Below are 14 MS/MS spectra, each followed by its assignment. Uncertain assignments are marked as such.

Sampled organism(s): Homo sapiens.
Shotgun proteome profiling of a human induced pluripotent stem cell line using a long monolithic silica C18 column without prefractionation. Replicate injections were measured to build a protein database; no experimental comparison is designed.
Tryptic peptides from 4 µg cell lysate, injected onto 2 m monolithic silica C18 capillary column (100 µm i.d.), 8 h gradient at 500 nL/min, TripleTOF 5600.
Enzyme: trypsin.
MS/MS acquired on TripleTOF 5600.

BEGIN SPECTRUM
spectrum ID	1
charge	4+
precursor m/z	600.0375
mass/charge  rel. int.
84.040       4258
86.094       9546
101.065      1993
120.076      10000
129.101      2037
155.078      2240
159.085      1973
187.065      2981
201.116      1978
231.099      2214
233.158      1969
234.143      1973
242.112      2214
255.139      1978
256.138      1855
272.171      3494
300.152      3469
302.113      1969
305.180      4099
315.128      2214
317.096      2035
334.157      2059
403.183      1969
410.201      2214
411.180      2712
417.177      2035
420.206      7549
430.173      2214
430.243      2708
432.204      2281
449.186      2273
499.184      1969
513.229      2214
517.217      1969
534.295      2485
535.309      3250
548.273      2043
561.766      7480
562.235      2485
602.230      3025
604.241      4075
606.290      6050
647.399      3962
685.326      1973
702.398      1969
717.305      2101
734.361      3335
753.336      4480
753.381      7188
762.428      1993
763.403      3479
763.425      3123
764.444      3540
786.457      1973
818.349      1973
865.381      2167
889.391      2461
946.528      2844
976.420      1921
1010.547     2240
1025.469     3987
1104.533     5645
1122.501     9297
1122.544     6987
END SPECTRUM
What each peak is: y2 234.14; y3 305.18; y4 420.21; y5 606.29; y9 1025.47; y9^2 513.23; y10 1122.50; y10^2 561.77; y1-H2O 129.10; y4-NH3 403.18; y7-H2O^2 432.20; y10-H2O 1104.53; b5-H2O 517.22; b6-H2O 604.24; b7-H2O 717.31; int. PGS 242.11; int. EGL 300.15; int. QEG 315.13; immonium L/I 86.09
Peptide call: SSLSC[Carbamidomethyl]SLQEGLIPGSQFWDASK - 90%
Mods: carbamidomethylation on C5
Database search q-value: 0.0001

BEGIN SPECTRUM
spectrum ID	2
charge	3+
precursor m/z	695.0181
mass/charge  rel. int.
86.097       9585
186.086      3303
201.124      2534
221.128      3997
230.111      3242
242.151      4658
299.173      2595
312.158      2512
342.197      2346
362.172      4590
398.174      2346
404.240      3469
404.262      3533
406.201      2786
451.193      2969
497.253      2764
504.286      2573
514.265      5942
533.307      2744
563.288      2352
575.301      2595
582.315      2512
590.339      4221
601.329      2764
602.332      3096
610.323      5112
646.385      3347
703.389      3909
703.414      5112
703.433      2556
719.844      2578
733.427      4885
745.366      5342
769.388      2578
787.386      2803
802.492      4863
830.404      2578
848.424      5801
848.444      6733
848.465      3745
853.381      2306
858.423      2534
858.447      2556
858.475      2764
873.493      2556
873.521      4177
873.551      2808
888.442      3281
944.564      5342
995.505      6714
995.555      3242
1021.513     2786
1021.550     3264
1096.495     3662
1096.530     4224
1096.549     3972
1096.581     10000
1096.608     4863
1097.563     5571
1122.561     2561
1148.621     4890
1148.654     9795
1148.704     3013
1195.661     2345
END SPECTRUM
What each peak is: y5 533.31; y6 646.39; y7 733.43; y8 848.44; y9 995.51; y10 1096.55; b2 186.09; b5 514.27; b7 787.39; b8 888.44; y13-H2O^2 719.84; b4-NH3 398.17; b6-NH3 610.32; immonium L/I 86.10
Peptide call: GQTQVLC[Carbamidomethyl]TVTFDSLESGIK - 90%
Mods: carbamidomethylation on C7
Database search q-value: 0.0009

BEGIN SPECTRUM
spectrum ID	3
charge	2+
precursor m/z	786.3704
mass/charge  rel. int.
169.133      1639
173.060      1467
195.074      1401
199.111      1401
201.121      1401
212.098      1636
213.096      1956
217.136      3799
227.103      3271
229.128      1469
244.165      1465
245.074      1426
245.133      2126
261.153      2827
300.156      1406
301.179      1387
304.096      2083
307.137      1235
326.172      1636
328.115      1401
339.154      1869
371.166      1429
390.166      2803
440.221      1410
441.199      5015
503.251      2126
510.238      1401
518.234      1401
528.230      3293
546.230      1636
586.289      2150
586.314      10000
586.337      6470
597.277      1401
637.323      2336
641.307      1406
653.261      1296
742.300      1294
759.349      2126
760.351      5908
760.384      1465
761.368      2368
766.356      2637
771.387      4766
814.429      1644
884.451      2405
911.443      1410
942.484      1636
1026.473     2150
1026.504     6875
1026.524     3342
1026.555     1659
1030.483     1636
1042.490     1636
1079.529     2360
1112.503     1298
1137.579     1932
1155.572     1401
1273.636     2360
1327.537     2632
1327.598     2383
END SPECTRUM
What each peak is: y2 261.15; y5 586.31; y7 814.43; y9 1026.50; y10 1155.57; y12 1327.60; b2 245.13; b5 546.23; y8-H2O 911.44; a2 217.14; int. MGD 304.10; int. PDL 326.17; int. DPD 328.12; int. PDLD 441.20
Peptide call: LMGDEPDLDPDINK - 90%
Mods: none
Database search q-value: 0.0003

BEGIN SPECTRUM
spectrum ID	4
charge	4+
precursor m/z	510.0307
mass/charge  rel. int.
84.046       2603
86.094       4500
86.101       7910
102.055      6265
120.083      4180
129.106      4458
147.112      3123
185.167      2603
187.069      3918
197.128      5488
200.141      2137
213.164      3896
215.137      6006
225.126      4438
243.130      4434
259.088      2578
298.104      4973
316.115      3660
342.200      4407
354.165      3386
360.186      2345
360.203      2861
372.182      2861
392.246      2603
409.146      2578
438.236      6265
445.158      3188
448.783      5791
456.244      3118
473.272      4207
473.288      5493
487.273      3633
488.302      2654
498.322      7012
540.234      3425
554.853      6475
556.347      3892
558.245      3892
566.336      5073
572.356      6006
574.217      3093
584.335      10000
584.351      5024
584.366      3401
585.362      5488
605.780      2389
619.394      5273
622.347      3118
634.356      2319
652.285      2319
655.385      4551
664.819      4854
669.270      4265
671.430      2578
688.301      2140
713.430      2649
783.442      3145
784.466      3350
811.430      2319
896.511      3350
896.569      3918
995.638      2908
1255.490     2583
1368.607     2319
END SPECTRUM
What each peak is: y1 147.11; y5 584.34; y7^2 392.25; y8 896.57; y8^2 448.78; y9 995.64; y9^2 498.32; y10^2 554.85; y11^2 619.39; b2 243.13; b3 372.18; b5 558.25; y5-H2O 566.34; b2-H2O 225.13; b3-H2O 354.17; b5-H2O 540.23; b6-H2O 669.27; a1 102.06; a2 215.14; int. EGE-H2O 298.10; int. EGE 316.12; int. KPPD 438.24; int. EGEE 445.16; immonium E-H2O 84.05; immonium L/I 86.09
Peptide call: EIEGEEIEIVLAKPPDKK - 99%
Mods: none
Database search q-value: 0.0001

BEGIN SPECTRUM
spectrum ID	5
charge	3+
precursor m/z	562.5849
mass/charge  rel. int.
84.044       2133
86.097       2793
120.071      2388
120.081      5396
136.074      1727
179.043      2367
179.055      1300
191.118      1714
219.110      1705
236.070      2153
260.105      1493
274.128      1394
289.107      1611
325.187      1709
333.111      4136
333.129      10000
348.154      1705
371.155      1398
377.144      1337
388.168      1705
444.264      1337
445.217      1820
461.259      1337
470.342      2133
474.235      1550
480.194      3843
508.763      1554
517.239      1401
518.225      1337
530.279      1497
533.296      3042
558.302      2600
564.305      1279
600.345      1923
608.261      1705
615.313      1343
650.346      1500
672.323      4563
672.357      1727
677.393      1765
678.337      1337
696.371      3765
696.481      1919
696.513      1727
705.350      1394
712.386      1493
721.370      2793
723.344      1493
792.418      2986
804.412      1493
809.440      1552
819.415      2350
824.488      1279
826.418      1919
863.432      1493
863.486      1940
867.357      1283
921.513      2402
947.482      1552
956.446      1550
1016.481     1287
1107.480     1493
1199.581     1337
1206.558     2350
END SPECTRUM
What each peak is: y2 236.07; y3 333.13; y4 480.19; y7 867.36; b2 219.11; b3 348.15; b5 558.30; b6 615.31; b7 672.32; b8 819.42; b10 1107.48; b11 1206.56; a2 191.12; int. PIGG 325.19; immonium E-H2O 84.04; immonium L/I 86.10; immonium F 120.08
Peptide call: FAEPIGGFQC[Carbamidomethyl]VFPGC[Carbamidomethyl] - 99%
Mods: carbamidomethylation on C10 and carbamidomethylation on C15
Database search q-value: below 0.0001

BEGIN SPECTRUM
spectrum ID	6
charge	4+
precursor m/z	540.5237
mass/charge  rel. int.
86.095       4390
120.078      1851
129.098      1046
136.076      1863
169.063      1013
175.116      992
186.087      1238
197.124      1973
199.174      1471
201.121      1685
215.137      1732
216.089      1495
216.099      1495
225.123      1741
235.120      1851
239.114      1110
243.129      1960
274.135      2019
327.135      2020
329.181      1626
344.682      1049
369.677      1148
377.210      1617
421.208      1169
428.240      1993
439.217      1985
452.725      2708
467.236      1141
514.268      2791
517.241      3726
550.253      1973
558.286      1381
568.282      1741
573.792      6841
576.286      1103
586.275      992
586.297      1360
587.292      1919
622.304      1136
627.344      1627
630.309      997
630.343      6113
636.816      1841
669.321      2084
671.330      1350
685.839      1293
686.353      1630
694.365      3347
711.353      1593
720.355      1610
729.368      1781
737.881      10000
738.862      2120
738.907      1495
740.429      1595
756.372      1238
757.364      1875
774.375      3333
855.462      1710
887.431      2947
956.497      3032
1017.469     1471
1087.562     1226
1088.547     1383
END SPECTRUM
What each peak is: y1 175.12; y5^2 344.68; y7^2 452.73; y8^2 517.24; y9^2 573.79; y11^2 694.37; y12^2 737.88; b2 243.13; b5 586.28; y3-NH3 428.24; y5-NH3 671.33; y11-NH3^2 685.84; y12-NH3^2 729.37; b2-H2O 225.12; b5-H2O 568.28; a2 215.14; a5 558.29; int. SQL 329.18; immonium L/I 86.10
Peptide call: ELQNTVSQLLESEGWNRR - 99%
Mods: none
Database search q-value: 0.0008

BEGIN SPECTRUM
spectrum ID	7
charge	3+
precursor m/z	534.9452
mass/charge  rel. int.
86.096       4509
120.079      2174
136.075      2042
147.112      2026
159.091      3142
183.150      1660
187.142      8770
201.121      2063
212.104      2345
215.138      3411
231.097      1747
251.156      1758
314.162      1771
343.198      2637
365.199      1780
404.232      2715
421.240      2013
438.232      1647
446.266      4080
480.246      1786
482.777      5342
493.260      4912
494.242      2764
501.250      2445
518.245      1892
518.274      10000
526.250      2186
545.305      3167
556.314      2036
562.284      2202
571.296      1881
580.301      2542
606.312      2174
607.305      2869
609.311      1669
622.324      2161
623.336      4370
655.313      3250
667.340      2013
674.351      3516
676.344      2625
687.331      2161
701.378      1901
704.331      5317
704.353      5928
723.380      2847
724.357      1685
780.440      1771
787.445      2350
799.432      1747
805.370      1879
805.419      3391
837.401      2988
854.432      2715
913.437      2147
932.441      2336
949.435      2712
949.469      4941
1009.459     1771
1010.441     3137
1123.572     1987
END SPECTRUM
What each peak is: y3 404.23; y4 518.27; y5 704.35; y8 949.44; y10^2 580.30; b2 215.14; b3 343.20; y4-NH3 501.25; y5-NH3 687.33; y8-NH3 932.44; y10-H2O^2 571.30; b8-H2O 780.44; a2 187.14; immonium L/I 86.10; immonium W 159.09
Peptide call: TIQTPIGSTWNTQR - 99%
Mods: none
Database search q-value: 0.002

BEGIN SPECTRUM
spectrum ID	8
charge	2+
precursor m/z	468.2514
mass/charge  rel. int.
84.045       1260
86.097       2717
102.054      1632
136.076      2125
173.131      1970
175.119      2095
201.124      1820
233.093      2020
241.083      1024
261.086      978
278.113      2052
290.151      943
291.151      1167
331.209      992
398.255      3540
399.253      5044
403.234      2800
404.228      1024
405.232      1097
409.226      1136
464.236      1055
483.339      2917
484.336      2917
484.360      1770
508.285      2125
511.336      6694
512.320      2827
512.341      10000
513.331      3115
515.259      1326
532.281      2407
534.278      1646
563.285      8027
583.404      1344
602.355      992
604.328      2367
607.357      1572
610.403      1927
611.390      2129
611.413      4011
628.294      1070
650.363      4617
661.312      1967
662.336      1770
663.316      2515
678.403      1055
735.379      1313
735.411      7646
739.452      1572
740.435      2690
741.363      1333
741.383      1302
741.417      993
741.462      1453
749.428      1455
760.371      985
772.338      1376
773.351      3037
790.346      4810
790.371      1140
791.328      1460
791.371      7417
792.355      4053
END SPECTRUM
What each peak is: y1 175.12; y4 404.23; y7 735.38; b2 201.12; b5 532.28; a2 173.13
Peptide call: TVVTMASAR - 90%
Mods: none
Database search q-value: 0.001

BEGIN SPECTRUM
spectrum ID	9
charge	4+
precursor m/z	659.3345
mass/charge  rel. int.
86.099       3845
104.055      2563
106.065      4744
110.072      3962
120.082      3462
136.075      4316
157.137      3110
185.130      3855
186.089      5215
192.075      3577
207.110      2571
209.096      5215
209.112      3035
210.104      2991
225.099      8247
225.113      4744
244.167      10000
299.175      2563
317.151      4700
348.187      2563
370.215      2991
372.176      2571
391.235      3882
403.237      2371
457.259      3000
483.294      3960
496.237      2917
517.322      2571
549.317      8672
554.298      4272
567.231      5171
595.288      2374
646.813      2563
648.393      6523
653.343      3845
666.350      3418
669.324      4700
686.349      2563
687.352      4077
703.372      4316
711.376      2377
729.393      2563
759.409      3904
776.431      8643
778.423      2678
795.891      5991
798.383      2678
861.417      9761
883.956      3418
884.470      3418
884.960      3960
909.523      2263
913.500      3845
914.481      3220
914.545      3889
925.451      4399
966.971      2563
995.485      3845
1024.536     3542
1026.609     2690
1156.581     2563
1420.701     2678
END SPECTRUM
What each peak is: y2 244.17; y3 391.24; y4 554.30; y5 669.32; y7 925.45; y10^2 646.81; y13^2 795.89; y14^2 861.42; b2 185.13; b4 370.22; b5 483.29; b7 703.37; b9 913.50; b7-NH3 686.35; a2 157.14; int. IAN 299.18; int. LNHM 496.24; immonium M 104.06; immonium H 110.07; immonium F 120.08; immonium Y 136.08
Peptide call: AIANLYGPLMALNHMVQQDYFPK - 99%
Mods: none
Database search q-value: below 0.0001

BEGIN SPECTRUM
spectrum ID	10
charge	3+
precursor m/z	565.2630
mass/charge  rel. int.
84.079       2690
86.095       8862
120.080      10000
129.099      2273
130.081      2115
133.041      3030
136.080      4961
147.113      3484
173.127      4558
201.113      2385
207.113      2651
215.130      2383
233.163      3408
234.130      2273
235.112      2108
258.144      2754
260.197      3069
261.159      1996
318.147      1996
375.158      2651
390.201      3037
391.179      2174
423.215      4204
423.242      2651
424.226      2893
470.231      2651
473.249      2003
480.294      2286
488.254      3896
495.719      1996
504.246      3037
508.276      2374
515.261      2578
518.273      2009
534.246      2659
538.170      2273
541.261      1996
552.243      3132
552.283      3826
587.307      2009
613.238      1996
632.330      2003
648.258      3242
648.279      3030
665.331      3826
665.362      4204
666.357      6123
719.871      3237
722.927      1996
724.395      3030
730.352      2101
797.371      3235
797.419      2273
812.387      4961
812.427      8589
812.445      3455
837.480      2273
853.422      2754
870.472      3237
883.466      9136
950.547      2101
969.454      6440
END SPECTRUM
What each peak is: y1 147.11; y5 665.36; y6 812.43; y7 883.47; b4 375.16; b6 648.26; y2-H2O 258.14; y4-H2O 534.25; y8-NH3^2 515.26; b5-H2O 470.23; immonium L/I 86.10; immonium F 120.08; immonium Y 136.08
Peptide call: TGESLC[Carbamidomethyl]YAFIEFEK - 90%
Mods: carbamidomethylation on C6
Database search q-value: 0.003

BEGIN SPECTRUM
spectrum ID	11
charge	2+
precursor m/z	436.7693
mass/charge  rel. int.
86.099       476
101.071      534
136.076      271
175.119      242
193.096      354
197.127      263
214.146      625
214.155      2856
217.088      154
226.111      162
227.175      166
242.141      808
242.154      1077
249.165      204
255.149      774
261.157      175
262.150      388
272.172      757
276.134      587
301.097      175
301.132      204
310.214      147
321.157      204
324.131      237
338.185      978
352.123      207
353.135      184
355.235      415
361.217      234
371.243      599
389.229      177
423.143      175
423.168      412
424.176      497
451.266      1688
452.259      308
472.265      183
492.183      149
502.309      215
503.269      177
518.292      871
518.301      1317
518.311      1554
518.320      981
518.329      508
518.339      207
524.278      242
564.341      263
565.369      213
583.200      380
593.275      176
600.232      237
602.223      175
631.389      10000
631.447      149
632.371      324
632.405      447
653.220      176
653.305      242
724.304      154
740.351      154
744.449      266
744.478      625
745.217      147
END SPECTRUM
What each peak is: y1 175.12; y2 272.17; y3 371.24; y4 518.31; y5 631.39; b3 242.15; b4 355.24; b5 502.31; y2-NH3 255.15; a3 214.16; immonium L/I 86.10
Peptide call: ALGLFVPR - 65%; AGLLFVPR - 30%

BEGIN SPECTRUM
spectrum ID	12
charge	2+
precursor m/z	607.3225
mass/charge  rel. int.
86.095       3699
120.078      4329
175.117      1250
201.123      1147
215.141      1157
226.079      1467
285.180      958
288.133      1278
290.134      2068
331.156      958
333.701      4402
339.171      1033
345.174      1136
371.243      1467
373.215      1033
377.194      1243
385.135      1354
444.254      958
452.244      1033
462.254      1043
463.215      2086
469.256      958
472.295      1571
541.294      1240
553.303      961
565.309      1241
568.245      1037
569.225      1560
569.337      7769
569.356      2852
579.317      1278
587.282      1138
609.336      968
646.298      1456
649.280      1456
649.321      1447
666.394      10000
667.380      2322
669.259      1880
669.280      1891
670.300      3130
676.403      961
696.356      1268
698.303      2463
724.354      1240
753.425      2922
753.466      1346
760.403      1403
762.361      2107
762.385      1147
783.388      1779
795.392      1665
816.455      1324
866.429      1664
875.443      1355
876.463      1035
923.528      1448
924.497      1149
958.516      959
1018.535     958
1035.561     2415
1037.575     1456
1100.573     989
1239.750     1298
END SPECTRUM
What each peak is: y1 175.12; y9 1100.57; b3 371.24; b4 472.30; b5 609.34; b8 924.50; y6-H2O 724.35; immonium L/I 86.10
Peptide call: IRTTHAMLDR - 65%

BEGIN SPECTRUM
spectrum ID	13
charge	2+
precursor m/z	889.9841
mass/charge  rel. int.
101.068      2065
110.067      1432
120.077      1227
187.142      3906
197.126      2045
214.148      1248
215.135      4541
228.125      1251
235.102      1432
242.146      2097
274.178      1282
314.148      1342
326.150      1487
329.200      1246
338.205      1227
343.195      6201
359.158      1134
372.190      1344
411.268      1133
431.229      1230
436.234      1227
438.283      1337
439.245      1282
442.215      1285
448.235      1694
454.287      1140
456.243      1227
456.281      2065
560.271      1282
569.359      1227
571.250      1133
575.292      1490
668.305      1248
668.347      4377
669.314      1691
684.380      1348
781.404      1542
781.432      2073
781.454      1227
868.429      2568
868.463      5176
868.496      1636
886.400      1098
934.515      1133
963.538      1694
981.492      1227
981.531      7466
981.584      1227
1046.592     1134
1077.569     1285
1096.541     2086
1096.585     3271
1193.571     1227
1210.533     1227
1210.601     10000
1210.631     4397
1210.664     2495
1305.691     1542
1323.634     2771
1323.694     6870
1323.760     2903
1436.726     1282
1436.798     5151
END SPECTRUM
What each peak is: y6 668.35; y7 781.43; y8 868.46; y9 981.53; y11 1210.60; y12 1323.69; y13 1436.80; b3 343.20; b4 456.28; b5 569.36; y4-NH3 431.23; y9-H2O 963.54; y11-NH3 1193.57; y12-H2O 1305.69; b2-H2O 197.13; b7-NH3 781.40; a2 187.14; int. LLND 456.24
Peptide call: TLQLLNDLSIGYSSVR - 90%
Mods: none
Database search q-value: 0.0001

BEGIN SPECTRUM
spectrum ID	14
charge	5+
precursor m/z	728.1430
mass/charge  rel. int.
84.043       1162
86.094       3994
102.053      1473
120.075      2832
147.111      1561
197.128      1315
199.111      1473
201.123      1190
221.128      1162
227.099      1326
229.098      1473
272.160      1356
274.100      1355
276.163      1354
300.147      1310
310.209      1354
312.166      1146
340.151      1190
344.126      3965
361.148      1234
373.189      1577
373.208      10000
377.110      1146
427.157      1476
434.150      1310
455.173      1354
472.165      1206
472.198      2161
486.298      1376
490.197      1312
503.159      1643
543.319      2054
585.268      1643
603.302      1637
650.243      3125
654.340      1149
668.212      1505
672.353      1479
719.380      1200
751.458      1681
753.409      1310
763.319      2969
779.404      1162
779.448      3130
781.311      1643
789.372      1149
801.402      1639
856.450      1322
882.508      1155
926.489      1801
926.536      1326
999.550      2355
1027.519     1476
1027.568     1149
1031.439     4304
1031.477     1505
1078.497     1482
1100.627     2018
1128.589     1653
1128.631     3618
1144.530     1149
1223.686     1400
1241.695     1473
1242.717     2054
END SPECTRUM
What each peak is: y1 147.11; y3 373.21; y4 486.30; y5 543.32; y5^2 272.16; y6 672.35; y7 801.40; y9 1031.44; y10 1144.53; b3 377.11; b7 781.31; y6-H2O 654.34; b5-H2O 503.16; b7-H2O 763.32; b10-H2O 1078.50; int. SEG 274.10; int. PMD 344.13; int. DQLD 472.20; int. PMDQL 585.27; immonium E-H2O 84.04; immonium L/I 86.09; immonium E 102.05
Peptide call: C[Carbamidomethyl]SEGSFLLTTFPRPVTVEPMDQLDDEEGLPEK - 90%
Mods: carbamidomethylation on C1
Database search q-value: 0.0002